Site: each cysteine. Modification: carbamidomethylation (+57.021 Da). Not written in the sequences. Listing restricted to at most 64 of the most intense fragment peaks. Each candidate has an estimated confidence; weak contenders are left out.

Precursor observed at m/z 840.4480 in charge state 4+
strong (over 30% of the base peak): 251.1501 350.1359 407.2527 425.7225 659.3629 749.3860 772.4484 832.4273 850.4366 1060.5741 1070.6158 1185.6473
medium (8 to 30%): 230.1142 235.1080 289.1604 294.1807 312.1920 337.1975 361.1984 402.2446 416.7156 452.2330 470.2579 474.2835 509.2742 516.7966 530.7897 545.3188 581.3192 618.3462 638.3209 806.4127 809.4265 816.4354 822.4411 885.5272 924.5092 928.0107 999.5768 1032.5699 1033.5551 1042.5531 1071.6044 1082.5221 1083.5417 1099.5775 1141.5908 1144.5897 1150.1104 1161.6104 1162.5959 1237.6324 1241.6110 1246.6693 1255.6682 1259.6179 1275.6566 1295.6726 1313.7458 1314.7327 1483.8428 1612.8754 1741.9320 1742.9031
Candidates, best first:
  LHRPNMTPLTNTQLEEGLKDANLLNALWR [very high]
PTMs: none
Elemental formula: C147H240N44O44S
Calculated monoisotopic mass: 3357.7616 Da
Explained intensity: 78%
Backbone bonds with an ion: 22 of 28
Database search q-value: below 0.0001
From protein: Ribosomal protein L11, putative (LtaPh_2722900, A0A640KJI4)
Measured neutral mass: 3357.763 Da
Stretches of unproven order: L1-H2, P4-N5, P8-L9, T12-Q13, G17-L18, W28-R29
Interpreted peaks:
230.1142 internal TQ
251.1501 b2
294.1807 internal TPL-H2O
312.1920 internal TPL
361.1984 y2
407.2527 b3
416.7156 b7-H2O^2
425.7225 b7^2
474.2835 y3
530.7897 b9^2
545.3188 y4
581.3192 b10^2
618.3462 b5
659.3629 y5
749.3860 b6
772.4484 y6
809.4265 b14^2
822.4411 a7
832.4273 b7-H2O
850.4366 b7
885.5272 y7
928.0107 y16^2
999.5768 y8
1033.5551 y18-H2O^2
1042.5531 y18^2
1060.5741 b9
1070.6158 y9
1099.5775 y19^2
1141.5908 y20-NH3^2
1144.5897 b10-NH3
1150.1104 y20^2
1161.6104 b10
1185.6473 y10
1237.6324 b22^2
1246.6693 y22-NH3^2
1275.6566 b11
1313.7458 y11
1483.8428 y13
1612.8754 y14
1741.9320 y15

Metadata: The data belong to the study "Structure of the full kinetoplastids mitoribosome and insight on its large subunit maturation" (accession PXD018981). The study's record names Leishmania tarentolae and Trypanosoma cruzi cruzi. Cleaved with trypsin. Instrument and fragmentation method: Q Exactive, HCD.